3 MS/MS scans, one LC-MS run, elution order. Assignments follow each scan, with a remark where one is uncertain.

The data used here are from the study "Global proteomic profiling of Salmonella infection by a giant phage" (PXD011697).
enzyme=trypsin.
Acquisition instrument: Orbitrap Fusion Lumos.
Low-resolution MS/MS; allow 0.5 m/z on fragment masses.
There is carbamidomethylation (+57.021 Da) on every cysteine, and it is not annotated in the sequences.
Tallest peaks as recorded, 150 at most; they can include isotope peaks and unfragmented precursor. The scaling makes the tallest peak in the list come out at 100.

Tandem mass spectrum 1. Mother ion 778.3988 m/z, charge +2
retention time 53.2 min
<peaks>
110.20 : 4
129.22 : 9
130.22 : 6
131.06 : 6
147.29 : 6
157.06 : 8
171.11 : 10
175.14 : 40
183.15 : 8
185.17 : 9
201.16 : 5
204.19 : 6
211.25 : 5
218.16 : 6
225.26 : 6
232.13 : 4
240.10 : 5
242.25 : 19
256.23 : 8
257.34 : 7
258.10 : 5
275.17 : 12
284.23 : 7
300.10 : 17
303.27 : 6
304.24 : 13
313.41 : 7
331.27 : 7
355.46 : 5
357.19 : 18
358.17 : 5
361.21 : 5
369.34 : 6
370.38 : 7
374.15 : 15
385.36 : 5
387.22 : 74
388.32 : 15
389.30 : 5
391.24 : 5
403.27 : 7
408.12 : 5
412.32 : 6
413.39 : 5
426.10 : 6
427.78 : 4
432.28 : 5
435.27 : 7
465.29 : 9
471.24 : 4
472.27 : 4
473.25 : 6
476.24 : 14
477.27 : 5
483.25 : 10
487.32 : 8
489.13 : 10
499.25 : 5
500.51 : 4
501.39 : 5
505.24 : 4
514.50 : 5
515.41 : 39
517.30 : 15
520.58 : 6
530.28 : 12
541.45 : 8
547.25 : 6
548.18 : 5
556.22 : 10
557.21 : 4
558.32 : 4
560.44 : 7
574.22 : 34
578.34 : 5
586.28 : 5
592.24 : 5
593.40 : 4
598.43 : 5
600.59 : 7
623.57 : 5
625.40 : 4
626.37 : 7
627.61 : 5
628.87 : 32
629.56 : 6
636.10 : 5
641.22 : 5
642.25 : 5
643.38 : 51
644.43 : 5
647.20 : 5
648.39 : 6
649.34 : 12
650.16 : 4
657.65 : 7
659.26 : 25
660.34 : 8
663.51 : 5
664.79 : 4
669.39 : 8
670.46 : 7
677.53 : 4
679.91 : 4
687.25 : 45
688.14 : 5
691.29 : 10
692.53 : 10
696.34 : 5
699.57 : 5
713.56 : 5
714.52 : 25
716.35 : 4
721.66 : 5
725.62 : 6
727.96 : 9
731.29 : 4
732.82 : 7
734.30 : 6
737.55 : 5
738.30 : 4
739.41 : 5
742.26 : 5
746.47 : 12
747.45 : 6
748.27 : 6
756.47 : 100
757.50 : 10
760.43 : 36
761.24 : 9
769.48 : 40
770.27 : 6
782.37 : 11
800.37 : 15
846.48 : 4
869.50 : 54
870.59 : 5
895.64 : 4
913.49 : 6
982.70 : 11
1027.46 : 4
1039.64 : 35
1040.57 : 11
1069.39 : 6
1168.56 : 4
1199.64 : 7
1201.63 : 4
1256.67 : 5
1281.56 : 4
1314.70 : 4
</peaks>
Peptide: [Delta:H(2)C(2)]-TGDGCGLLLQKPDR (prob. 80%) / something else (prob. 20%)
Labelled peaks:
175.14: y(1)+
387.22: y(3)+
515.41: y(4)+
643.38: y(5)+
756.47: y(6)+
869.50: y(7)+
982.70: y(8)+
1039.64: y(9)+
1199.64: y(10)+
1256.67: y(11)+
628.87: y(11)++
185.17: b(2)+
300.10: b(3)+
357.19: b(4)+
517.30: b(5)+
574.22: b(6)+
687.25: b(7)+
800.37: b(8)+
913.49: b(9)+
625.40: y(5)-H2O+
626.37: y(5)-NH3+
739.41: y(6)-NH3+
499.25: b(5)-H2O+
556.22: b(6)-H2O+
669.39: b(7)-H2O+
782.37: b(8)-H2O+
489.13: a(5)+
659.26: a(7)+
769.48: p-H2O++
358.17: b(4)+ iso1
388.32: y(3)+ iso1
557.21: b(6)-H2O+ iso1
644.43: y(5)+ iso1
688.14: b(7)+ iso1
757.50: y(6)+ iso1
870.59: y(7)+ iso1
1040.57: y(9)+ iso1

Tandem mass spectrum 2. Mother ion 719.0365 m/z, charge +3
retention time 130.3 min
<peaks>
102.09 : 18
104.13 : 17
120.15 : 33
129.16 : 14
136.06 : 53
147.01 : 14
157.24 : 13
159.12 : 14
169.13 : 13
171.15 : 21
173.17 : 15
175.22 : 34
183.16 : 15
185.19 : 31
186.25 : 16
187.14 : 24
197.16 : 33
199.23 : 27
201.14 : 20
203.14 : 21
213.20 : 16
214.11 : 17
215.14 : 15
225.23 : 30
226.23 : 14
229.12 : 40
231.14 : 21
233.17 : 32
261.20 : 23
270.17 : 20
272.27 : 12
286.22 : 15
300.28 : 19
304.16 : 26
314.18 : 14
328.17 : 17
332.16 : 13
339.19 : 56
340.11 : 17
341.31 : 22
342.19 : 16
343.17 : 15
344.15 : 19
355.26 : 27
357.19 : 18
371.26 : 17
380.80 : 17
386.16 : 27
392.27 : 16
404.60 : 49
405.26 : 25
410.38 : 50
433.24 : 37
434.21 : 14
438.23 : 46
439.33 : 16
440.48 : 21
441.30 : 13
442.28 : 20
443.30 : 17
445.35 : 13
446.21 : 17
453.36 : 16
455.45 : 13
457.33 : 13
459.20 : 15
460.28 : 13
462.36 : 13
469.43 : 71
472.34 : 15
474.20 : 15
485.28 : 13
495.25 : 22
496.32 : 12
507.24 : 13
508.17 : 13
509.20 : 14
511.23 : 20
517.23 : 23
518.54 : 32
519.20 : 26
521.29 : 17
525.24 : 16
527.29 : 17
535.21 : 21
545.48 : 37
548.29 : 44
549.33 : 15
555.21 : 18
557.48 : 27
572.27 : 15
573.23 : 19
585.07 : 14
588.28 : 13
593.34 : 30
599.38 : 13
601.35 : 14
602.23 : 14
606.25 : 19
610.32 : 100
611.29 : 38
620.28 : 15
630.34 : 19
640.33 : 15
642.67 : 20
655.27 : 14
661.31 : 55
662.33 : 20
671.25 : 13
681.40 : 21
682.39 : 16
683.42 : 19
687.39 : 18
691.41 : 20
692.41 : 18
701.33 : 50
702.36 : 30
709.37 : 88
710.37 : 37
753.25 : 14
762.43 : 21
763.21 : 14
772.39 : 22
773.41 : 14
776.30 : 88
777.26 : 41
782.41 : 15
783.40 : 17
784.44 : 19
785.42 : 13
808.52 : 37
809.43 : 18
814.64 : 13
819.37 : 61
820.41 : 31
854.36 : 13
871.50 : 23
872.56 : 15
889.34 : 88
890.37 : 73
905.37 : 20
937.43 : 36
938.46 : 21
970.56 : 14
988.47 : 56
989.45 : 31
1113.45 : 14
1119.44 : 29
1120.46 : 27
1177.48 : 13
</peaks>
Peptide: [Delta:H(2)C(2)]-VVNVGDVVEVMVLDIDEER (prob. 75%) / something else (prob. 25%)
Labelled peaks:
175.22: y(1)+
304.16: y(2)+
433.24: y(3)+
548.29: y(4)+
661.31: y(5)+
776.30: y(6)+
889.34: y(7)+
988.47: y(8)+
1119.44: y(9)+
225.23: b(2)+
339.19: b(3)+
438.23: b(4)+
495.25: b(5)+
610.32: b(6)+
709.37: b(7)+
808.52: b(8)+
937.43: b(9)+
469.43: b(9)++
691.41: b(7)-H2O+
197.16: a(2)+
681.40: a(7)+ or b(13)-H2O++
104.13: Imm-M
434.21: y(3)+ iso1
439.33: b(4)+ iso1
549.33: y(4)+ iso1
611.29: b(6)+ iso1
662.33: y(5)+ iso1
710.37: b(7)+ iso1
777.26: y(6)+ iso1
809.43: b(8)+ iso1
938.46: b(9)+ iso1
989.45: y(8)+ iso1

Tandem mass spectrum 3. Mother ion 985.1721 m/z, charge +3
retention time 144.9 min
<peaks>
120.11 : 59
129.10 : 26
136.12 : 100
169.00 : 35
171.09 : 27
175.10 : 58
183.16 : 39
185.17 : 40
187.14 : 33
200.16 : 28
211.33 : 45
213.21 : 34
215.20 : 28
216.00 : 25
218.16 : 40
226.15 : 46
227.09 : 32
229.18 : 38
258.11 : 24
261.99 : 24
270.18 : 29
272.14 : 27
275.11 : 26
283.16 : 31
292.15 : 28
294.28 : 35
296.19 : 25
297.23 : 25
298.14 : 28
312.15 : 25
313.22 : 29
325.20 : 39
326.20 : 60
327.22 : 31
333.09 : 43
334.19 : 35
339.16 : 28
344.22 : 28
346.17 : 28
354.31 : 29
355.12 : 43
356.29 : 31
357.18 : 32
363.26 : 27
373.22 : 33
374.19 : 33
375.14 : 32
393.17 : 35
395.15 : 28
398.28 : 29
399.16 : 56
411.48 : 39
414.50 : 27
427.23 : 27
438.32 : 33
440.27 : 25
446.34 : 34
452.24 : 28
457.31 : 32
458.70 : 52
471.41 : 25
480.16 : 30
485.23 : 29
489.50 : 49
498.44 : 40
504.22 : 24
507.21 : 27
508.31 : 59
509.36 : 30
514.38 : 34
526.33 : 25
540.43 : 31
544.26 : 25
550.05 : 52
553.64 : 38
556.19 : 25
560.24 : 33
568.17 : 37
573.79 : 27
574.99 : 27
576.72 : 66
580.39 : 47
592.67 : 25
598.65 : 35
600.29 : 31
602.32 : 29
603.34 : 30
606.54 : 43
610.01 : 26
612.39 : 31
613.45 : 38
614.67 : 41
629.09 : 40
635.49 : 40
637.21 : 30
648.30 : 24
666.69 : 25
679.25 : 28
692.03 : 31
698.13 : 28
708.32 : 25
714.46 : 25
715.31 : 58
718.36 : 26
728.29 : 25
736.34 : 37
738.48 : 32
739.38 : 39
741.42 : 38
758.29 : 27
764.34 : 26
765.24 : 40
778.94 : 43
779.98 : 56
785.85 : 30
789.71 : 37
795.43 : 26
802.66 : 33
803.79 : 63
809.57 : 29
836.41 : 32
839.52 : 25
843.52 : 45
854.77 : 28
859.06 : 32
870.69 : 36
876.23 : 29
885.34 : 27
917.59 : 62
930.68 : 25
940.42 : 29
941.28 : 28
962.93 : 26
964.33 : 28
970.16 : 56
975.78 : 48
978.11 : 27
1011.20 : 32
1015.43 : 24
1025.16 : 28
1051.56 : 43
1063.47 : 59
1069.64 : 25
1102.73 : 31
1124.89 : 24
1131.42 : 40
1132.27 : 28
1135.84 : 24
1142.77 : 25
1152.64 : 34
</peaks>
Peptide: EPIVFQANQALYAQLNTSQQSIFWR as its M+1 isotope (prob. 55%) / something else (prob. 45%)
Labelled peaks:
175.10: y(1)+
508.31: y(3)+
708.32: y(5)+
836.41: y(6)+
964.33: y(7)+
1051.56: y(8)+
1152.64: y(9)+
714.46: b(6)+
344.22: y(2)-NH3+
603.34: y(4)-H2O+
312.15: a(3)+
120.11: Imm-F
136.12: Imm-Y